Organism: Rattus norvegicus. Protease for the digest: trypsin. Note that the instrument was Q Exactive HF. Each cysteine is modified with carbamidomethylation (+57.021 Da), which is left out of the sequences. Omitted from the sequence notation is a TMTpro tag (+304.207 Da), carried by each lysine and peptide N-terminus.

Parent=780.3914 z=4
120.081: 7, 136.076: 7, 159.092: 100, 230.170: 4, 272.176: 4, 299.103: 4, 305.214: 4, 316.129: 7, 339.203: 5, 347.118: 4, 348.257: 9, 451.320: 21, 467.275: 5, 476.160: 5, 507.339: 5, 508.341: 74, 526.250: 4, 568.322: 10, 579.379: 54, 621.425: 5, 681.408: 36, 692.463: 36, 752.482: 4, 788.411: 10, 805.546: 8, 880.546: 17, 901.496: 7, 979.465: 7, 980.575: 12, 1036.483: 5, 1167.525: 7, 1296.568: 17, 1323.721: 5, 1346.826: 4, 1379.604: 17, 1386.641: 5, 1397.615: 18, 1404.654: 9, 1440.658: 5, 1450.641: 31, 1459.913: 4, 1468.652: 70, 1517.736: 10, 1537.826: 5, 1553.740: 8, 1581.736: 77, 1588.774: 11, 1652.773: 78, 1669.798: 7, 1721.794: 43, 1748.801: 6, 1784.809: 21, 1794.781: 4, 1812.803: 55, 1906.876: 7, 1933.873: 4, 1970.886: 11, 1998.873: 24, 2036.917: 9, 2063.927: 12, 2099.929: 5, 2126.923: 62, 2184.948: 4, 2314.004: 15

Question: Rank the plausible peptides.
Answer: M[Oxidation]FNEHGMETALACWEWLLAGK
Confidence: 90%
Alternatives: MFNEHGM[Oxidation]ETALACWEWLLAGK (prob. 5%)

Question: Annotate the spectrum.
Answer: Imm-W = 159.092, b12 = 1652.773, b11 = 1581.736, y2 = 508.341, b10 = 1468.652, b13 = 1812.803, y3 = 579.379, y4 = 692.463, b10-H2O = 1450.641, b14 = 1998.873, a13 = 1784.809, y1 = 451.320, b9 = 1397.615, b9-H2O = 1379.604, b8 = 1296.568, b16 = 2314.004, b15-CH4SO = 2063.927, b12-CH4SO = 1588.774, a14 = 1970.886, b11-CH4SO = 1517.736, b10-CH4SO = 1404.654, a11 = 1553.740, y5 = 805.546, b5 = 979.465, b7 = 1167.525, Imm-F = 120.081, internal WE = 316.129, b13-CH4SO = 1748.801, internal CWE = 476.160, b6 = 1036.483, a10 = 1440.658, y10 = 1537.826, b13-H2O = 1794.781, internal CW = 347.118, cleaved tag = 305.214

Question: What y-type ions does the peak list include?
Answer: y1, y2, y3, y4, y5 and y10.

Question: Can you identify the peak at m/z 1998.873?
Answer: What appears at m/z 1998.873 is b14, namely the first 14 residues (MFNEHGMETALACW), charge 1+.

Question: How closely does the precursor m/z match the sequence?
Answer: With a calculated m/z of 780.3916, the error comes to -0.2 ppm.

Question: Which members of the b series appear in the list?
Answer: b5, b6, b7, b8, b9, b10, b11, b12, b13, b14 and b16.